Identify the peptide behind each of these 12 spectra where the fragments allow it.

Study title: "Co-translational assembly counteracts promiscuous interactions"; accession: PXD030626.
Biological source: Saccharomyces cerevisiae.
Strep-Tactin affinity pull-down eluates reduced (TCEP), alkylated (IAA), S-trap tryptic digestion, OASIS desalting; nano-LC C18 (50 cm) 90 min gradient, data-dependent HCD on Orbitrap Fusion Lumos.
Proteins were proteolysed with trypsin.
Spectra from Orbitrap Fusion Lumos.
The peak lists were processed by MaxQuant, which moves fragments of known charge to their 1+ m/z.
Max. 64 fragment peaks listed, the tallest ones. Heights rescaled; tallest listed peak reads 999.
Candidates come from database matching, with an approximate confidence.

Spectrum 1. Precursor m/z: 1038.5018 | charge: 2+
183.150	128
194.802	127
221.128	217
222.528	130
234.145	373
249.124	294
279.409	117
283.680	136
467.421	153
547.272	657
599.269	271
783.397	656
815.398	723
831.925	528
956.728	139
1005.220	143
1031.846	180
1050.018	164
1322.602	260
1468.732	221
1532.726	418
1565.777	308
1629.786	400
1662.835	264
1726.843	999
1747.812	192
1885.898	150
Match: TFTPPPITNFTM(ox)ISYDSK
Confidence: 90%
Other contenders: n/a
Molecular formula: C95H142N20O30S
Precursor error: -1.5 ppm
Share of listed intensity explained: 61%
Bonds covered: 7 of 17
Taxon: Saccharomyces cerevisiae
Order taken from the database: T1-F2, P6-I7, T8-I13, S14-D16, S17-K18
Labelled peaks: 1726.843 = y15; 815.398 = y14++; 783.397 = y14-CH4SO++; 1532.726 = y13; 1629.786 = y14; 234.145 = y2; 249.124 = b2; 599.269 = y5; 1662.835 = y15-CH4SO; 1322.602 = y11; 1468.732 = y13-CH4SO; 221.128 = a2

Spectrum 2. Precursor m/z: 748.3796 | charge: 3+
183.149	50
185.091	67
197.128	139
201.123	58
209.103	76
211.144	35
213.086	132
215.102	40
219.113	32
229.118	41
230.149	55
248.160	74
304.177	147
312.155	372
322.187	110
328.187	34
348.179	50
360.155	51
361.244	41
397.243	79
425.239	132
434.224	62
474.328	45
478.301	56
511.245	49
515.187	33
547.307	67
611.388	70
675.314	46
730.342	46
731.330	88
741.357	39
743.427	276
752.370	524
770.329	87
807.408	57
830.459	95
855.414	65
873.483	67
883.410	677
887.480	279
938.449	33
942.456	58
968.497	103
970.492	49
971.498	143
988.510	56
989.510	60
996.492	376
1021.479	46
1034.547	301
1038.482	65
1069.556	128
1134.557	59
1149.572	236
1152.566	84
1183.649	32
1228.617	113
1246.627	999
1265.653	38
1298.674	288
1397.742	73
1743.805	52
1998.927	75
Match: HALPFEGMLPDFGSPVIEGTK picked at isotope +1
Confidence: 90%
Other contenders: n/a
Molecular formula: C103H156N24O30S
Share of listed intensity explained: 66%
Bonds covered: 14 of 20
Order taken from the database: H1-A2, P4-E6, P15-V16, E18-G19, T20-K21
Labelled peaks: 1246.627 = y12; 883.410 = b8; 752.370 = b7; 996.492 = b9; 1034.547 = y10; 887.480 = y9; 743.427 = y7; 1149.572 = y11; 304.177 = b3-H2O; 197.128 = internal PV; 213.086 = internal PD; 1228.617 = y12-H2O; 322.187 = b3; 968.497 = a9; 830.459 = y8; 397.243 = internal SPVI; 209.103 = b2; 248.160 = y2; 547.307 = y5; 185.091 = internal SP; 855.414 = a8; 434.224 = y4; 230.149 = y2-H2O; 360.155 = internal PDF; 348.179 = b6++; 183.149 = internal LP-CO; 675.314 = internal PFEGML; 211.144 = internal LP

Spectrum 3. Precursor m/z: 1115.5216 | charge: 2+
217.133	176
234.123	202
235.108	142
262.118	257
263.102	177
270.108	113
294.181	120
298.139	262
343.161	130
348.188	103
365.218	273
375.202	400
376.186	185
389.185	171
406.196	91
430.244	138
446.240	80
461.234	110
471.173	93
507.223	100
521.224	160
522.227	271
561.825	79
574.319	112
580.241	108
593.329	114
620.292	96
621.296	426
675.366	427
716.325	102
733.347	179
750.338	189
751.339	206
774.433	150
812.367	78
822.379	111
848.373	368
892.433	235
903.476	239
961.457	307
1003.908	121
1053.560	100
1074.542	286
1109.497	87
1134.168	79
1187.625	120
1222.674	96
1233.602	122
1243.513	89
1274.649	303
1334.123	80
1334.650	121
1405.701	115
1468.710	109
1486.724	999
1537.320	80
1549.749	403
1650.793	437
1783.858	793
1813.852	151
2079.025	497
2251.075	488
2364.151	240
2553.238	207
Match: DGPFYTGSMSLIIDQQENSK
Confidence: 99%
Other contenders: n/a
Molecular formula: C96H148N24O35S
Precursor error: +1.2 ppm
Share of listed intensity explained: 23%
Bonds covered: 12 of 19
Taxon: Saccharomyces cerevisiae
Order taken from the database: D1-P3, G7-S8, Q15-E17, N18-K20
Labelled peaks: 1650.793 = y15; 1549.749 = y14; 848.373 = y7; 961.457 = y8; 1274.649 = y11; 1074.542 = y9; 733.347 = y6; 1813.852 = y16; 1187.625 = y10; 1405.701 = y12; 270.108 = b3; 580.241 = b5; 348.188 = y3; 716.325 = y6-NH3

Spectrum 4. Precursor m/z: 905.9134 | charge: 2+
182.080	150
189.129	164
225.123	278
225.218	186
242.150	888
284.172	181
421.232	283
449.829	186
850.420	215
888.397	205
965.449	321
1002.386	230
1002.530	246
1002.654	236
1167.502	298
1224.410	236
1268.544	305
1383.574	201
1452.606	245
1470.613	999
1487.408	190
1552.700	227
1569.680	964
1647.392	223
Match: IQVSDTSDDETQAHHK
Confidence: 99%
Other contenders: n/a
Molecular formula: C73H115N23O31
Precursor error: -0.4 ppm
Share of listed intensity explained: 68%
Bonds covered: 9 of 15
Taxon: Saccharomyces cerevisiae
Order taken from the database: I1-Q2, S7-D8, E10-A13, H15-K16
Labelled peaks: 1470.613 = y13; 1569.680 = y14; 242.150 = b2; 965.449 = y8; 1268.544 = y11; 1167.502 = y10; 421.232 = y3; 225.123 = b2-NH3; 1452.606 = y13-H2O; 850.420 = y7; 1383.574 = y12; 284.172 = y2

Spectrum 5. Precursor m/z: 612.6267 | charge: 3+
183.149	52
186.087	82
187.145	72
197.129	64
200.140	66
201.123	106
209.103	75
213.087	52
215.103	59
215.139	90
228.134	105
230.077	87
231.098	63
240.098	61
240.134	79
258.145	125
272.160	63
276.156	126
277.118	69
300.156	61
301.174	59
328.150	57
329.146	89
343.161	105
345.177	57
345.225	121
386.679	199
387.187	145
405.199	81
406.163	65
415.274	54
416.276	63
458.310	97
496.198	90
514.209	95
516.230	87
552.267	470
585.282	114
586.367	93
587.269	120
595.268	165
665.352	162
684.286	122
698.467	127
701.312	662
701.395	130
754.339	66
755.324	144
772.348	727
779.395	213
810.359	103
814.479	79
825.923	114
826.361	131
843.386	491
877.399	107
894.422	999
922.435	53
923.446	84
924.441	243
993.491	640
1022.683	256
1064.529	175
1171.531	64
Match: KEEEANAAVDNIFEEK
Confidence: 99%
Other contenders: n/a
Molecular formula: C78H122N20O31
Precursor error: -0.1 ppm
Share of listed intensity explained: 72%
Bonds covered: 13 of 15
Taxon: Saccharomyces cerevisiae
Order taken from the database: K1-E2, E15-K16
Labelled peaks: 894.422 = y7; 772.348 = b7; 701.312 = b6; 993.491 = y8; 843.386 = b8; 552.267 = y4; 924.441 = b9-H2O; 779.395 = y6; 386.679 = b7++; 1064.529 = y9; 665.352 = y5; 387.187 = b3; 755.324 = b7-NH3; 826.361 = b8-NH3; 276.156 = y2; 258.145 = b2; 684.286 = b6-NH3; 587.269 = b5; 877.399 = y7-NH3; 228.134 = internal NI; 343.161 = internal DNI; 329.146 = internal VDN; 516.230 = b4; 230.077 = internal DN; 186.087 = internal AN; 405.199 = y3; 240.134 = b2-H2O; 277.118 = internal FE; 754.339 = b7-H2O; 200.140 = internal NI-CO; 406.163 = internal FEE; 1171.531 = b11; 215.103 = internal VD

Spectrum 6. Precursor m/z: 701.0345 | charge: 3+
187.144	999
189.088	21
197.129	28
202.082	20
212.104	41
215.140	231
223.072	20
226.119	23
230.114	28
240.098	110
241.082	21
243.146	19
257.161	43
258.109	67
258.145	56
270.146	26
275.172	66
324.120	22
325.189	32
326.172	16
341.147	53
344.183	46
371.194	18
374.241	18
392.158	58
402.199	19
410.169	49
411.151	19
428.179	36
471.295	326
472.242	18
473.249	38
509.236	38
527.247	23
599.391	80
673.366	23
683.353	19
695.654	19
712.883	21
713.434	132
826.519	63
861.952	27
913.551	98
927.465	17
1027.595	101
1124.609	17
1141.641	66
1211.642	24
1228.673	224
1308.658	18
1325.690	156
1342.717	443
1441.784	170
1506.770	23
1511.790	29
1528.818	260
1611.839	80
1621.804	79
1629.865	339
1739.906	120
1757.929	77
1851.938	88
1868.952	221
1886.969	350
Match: TIEQTSVNSNNSINKPVQK
Confidence: 99%
Other contenders: n/a
Molecular formula: C87H149N27O33
Precursor error: +0.3 ppm
Share of listed intensity explained: 86%
Bonds covered: 16 of 18
Taxon: Saccharomyces cerevisiae
Order taken from the database: T1-I2, Q18-K19
Labelled peaks: 187.144 = a2; 1342.717 = y12; 1886.969 = y17; 1629.865 = y15; 471.295 = y4; 1528.818 = y14; 215.140 = b2; 1228.673 = y11; 1868.952 = y17-H2O; 1441.784 = y13; 1325.690 = y12-NH3; 713.434 = y6; 1739.906 = y16-H2O; 240.098 = internal EQ-H2O; 1027.595 = y9; 913.551 = y8; 599.391 = y5; 1757.929 = y16; 258.109 = internal EQ; 275.172 = y2; 1141.641 = y10; 826.519 = y7; 258.145 = y2-NH3; 344.183 = b3; 257.161 = y2-H2O; 212.104 = internal QT-H2O; 325.189 = internal PVQ; 1511.790 = y14-NH3; 230.114 = internal QT; 197.129 = b2-H2O; 1211.642 = y11-NH3; 712.883 = y13-NH3++; 189.088 = internal TS; 202.082 = internal NS; 243.146 = internal NK; 402.199 = internal TSVN; 472.242 = b4; 371.194 = internal IEQ; 374.241 = y3; 1124.609 = y10-NH3; 326.172 = b3-H2O

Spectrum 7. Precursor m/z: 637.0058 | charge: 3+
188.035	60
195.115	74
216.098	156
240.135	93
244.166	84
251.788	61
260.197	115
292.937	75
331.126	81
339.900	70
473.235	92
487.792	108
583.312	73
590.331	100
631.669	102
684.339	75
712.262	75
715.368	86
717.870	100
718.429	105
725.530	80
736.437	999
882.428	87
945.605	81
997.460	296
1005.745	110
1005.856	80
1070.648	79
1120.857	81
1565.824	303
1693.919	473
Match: SQKEEISDQKPIEHIK
Confidence: 90%
Other contenders: n/a
Molecular formula: C82H137N23O29
Precursor error: +0.2 ppm
Share of listed intensity explained: 59%
Bonds covered: 6 of 15
Taxon: Saccharomyces cerevisiae
Order taken from the database: S1-Q2, E5-I6, S7-K10, P11-H14, I15-K16
Labelled peaks: 736.437 = y6; 1693.919 = y14; 1565.824 = y13; 216.098 = b2; 260.197 = y2; 487.792 = y8-H2O++; 718.429 = y6-H2O; 590.331 = internal PIEHI; 473.235 = b4; 715.368 = b6; 331.126 = internal SDQ

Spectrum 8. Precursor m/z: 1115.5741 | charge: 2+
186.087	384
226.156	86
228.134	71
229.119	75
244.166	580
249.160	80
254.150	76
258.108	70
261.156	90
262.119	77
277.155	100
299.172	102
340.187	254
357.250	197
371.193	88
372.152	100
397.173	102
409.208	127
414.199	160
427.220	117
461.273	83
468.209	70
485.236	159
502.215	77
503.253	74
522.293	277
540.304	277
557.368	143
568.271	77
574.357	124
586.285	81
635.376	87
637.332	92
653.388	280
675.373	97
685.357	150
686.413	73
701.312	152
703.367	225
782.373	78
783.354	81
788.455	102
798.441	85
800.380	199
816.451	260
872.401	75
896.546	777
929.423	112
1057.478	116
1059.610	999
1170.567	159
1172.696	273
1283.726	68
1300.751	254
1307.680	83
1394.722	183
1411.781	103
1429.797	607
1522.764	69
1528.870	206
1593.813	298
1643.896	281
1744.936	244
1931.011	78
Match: YLFNVAQSSEEQFILSINK
Confidence: 90%
Other contenders: n/a
Molecular formula: C102H156N24O32
Precursor error: +0.9 ppm
Share of listed intensity explained: 11%
Bonds covered: 8 of 18
Taxon: Saccharomyces cerevisiae
Order taken from the database: Y1-L2, F3-V5, S9-I14, S16-I17, N18-K19
Labelled peaks: 1593.813 = y14; 1394.722 = y12; 574.357 = y5; 277.155 = b2; 637.332 = b5; 261.156 = y2; 461.273 = y4; 1307.680 = y11; 249.160 = a2; 1522.764 = y13

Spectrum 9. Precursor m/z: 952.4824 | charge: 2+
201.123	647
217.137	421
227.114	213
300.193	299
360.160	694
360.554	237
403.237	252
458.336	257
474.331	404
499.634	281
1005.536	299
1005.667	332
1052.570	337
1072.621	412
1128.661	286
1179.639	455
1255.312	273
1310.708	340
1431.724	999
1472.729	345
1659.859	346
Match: LMDIDDELNELETLIK
Confidence: 90%
Other contenders: n/a
Molecular formula: C82H138N18O31S
Precursor error: +0.3 ppm
Share of listed intensity explained: 36%
Bonds covered: 4 of 15
Taxon: Saccharomyces cerevisiae
Order taken from the database: L1-D3, D5-E7, L8-E12, T13-K16
Labelled peaks: 1431.724 = y12; 360.160 = b3; 217.137 = a2; 1072.621 = y9; 474.331 = y4

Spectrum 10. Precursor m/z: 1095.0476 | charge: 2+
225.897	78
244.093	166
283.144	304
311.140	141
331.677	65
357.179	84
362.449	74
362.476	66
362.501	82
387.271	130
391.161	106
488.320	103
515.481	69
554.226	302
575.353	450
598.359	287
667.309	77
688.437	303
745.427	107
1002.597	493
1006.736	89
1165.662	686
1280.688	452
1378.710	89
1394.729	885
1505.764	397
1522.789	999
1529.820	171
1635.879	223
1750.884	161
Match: YFQDIQNDYSNIISTVLR
Confidence: 99%
Other contenders: n/a
Molecular formula: C98H149N25O32
Precursor error: +0.3 ppm
Share of listed intensity explained: 85%
Bonds covered: 12 of 17
Taxon: Saccharomyces cerevisiae
Order taken from the database: Y1-F2, S10-I12, V16-R18
Labelled peaks: 1522.789 = y13; 1394.729 = y12; 1165.662 = y10; 1002.597 = y9; 1280.688 = y11; 575.353 = y5; 1505.764 = y13-NH3; 283.144 = a2; 688.437 = y6; 554.226 = b4; 1635.879 = y14; 244.093 = internal QD; 1750.884 = y15; 311.140 = b2; 387.271 = y3; 391.161 = internal FQD; 488.320 = y4; 357.179 = internal QDI; 667.309 = b5

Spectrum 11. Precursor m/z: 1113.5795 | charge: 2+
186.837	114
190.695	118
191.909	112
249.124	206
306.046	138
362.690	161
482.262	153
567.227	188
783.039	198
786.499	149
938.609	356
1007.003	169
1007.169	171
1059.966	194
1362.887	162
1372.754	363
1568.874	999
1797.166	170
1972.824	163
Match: TFFDFPVMDSTPVLLILDR
Confidence: 60%
Other contenders: none of these 40%
Labelled peaks: 1568.874 = y14; 1372.754 = y12; 938.609 = y8; 249.124 = b2

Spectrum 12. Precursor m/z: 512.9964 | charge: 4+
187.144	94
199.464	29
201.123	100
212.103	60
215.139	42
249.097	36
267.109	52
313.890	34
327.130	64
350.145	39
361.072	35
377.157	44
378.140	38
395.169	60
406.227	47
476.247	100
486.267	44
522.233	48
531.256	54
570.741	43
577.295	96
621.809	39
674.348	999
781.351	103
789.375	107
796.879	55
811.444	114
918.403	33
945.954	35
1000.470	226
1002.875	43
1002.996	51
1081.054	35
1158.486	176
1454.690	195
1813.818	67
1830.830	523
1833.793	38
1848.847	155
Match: SIQEHPDKNPNDPTATER
Confidence: 99%
Other contenders: n/a
Molecular formula: C84H133N27O33
Precursor error: +0.3 ppm
Share of listed intensity explained: 71%
Bonds covered: 9 of 17
Taxon: Saccharomyces cerevisiae
Order taken from the database: S1-I2, Q3-E4, P6-D7, K8-N9, P10-N11, A15-R18
Labelled peaks: 674.348 = y6; 1830.830 = y16-H2O; 1000.470 = y9; 1454.690 = y13; 1848.847 = y16; 789.375 = y7; 201.123 = b2; 476.247 = y4; 577.295 = y5; 327.130 = internal PND; 395.169 = internal QEH; 212.103 = internal NP; 531.256 = y14+++; 267.109 = internal EH; 377.157 = internal QEH-H2O; 621.809 = y11++; 350.145 = internal HPD; 249.097 = internal EH-H2O